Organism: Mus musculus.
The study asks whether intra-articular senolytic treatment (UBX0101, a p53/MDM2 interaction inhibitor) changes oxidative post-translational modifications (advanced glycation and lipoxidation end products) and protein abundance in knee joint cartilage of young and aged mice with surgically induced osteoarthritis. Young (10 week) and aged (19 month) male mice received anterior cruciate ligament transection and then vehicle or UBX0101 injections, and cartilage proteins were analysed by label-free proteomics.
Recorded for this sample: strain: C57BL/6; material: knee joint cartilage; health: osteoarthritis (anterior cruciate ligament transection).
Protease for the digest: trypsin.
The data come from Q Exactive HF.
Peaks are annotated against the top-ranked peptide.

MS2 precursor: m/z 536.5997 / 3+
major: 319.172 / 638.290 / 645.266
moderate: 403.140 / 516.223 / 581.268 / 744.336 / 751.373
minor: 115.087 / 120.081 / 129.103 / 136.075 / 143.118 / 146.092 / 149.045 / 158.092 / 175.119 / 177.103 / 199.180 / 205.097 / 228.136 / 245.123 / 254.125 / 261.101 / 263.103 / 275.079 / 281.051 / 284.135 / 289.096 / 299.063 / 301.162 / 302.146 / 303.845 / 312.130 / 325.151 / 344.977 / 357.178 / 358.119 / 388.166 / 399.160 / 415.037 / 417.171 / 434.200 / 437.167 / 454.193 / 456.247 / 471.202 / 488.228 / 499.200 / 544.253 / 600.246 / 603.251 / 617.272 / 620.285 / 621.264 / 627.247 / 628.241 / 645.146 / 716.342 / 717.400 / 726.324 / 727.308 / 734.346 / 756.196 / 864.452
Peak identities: 175.119 y1 +R | 319.172 y3 +GS | 434.200 y4 +D | 581.268 y5 +F | 638.290 y6 +G | 751.373 y7 +L | 864.452 y8 +I | 289.096 b2 +(+57.02)-AC(+57.02) | 403.140 b3 +N | 516.223 b4 +L | 645.266 b5 +E | 744.336 b6 +V | 158.092 y1-NH3 | 245.123 y2-NH3 | 301.162 y3-H2O | 302.146 y3-NH3 | 417.171 y4-NH3 | 620.285 y6-H2O | 621.264 y6-NH3 | 734.346 y7-NH3 | 499.200 b4-NH3 | 628.241 b5-NH3 | 726.324 b6-H2O | 727.308 b6-NH3 | 261.101 a2 | 488.228 a4 | 617.272 a5 | 716.342 a6 | 177.103 int GF-CO | 205.097 int GF | 228.136 int NL | 263.103 int FD | 275.079 int C(+57.02)N | 357.178 int NLE | 388.166 int C(+57.02)NL | 456.247 int NLEV | 120.081 imm(F)
Assignment: (+57.02)-AC(+57.02)NLEVILGFDGSR (prob. 90%)
Calculated monoisotopic mass: 1606.7773 Da
Share of listed intensity explained: 86%
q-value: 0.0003
Protein match: Collagen alpha-3(VI) chain (Col6a3, E9PWQ3)
Protein positions: 1831-1844
Neutral mass: 1606.777 Da
Order taken from the database: A1-C2, G12-S13